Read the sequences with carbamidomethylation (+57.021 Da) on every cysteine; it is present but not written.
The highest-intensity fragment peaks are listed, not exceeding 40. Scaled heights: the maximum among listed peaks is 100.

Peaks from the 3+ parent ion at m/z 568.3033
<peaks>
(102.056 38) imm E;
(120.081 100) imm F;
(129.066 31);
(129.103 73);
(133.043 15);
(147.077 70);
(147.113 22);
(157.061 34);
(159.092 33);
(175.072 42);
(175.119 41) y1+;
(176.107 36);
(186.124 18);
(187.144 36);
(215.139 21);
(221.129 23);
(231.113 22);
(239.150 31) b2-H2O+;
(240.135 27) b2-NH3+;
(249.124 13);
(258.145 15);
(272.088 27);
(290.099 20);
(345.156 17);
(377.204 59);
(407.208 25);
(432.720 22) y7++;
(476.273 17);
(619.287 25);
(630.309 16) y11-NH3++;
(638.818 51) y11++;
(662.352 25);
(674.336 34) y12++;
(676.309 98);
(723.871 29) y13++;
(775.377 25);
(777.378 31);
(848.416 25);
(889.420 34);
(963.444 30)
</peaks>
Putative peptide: QKVAPLSDEFREGAR
Posterior probability: 0.90
Mass error: +4.8 ppm; Cleavages seen: 5 of 14; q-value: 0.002; From protein: Apolipoprotein A-I (APOA1, A0A3Q2KK07); Residues: 118-132; Taxon: Equus caballus
Further peaks fit a co-eluting peptide: SSDADWVTEK/2 at m/z 569.26, with y1+ 147.113, b2+ 175.072, b3+ 290.099, y3+ 377.204, y4+ 476.273, y5+ 662.352, y6+ 777.378, y7+ 848.416, y8+ 963.444

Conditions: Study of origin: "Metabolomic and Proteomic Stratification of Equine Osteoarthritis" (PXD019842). The analysed material came from Equus caballus. Sample details: material: synovial fluid; extract: native (no depletion). Protease for the digest: trypsin. The data come from Q Exactive.